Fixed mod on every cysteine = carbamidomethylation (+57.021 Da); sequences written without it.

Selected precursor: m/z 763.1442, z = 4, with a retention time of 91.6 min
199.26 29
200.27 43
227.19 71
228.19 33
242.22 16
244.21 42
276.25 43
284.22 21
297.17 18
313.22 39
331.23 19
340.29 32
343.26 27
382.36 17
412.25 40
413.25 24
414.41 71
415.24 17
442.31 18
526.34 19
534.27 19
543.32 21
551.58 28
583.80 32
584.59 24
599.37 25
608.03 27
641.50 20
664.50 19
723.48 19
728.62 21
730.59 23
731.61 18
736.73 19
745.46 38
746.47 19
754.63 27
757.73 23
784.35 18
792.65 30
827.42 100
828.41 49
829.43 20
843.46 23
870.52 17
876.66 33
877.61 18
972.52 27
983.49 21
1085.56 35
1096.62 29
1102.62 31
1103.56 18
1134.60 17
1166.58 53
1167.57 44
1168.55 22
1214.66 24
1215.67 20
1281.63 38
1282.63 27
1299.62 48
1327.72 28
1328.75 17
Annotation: y7 827.42, y7^2+ 414.41, y10 1166.58, y7 13C 828.41, y10 13C 1167.57, b2 276.25, b15-H2O^2+ 876.66, y10^2+ 583.80, b19-H2O^2+ 1102.62, b13^2+ 792.65, b11 1327.72, b9^2+ 551.58, b10^2+ 608.03, b10 1214.66, y6 730.59, b12^2+ 728.62, b10 13C 1215.67, b11^2+ 664.50, b11 13C 1328.75
Best match: FQVDNNNRLLLQQVSLPELPGEYSM[Oxidation]K with an M+1 precursor, 0.80 or FQVDNNNRLLLQQVSLPELP[Oxidation]GEYSMK with an M+1 precursor, 0.05 or something unlisted, 0.15
The site of the modification is ambiguous.

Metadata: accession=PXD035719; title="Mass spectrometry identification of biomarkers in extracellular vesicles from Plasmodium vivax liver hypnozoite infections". Conditions of this sample: material: plasma extracellular vesicles. Digestion enzyme: trypsin. The spectra come from Orbitrap Fusion Lumos, and fragmentation was by HCD. Expect fragment mass errors of up to 0.5 m/z.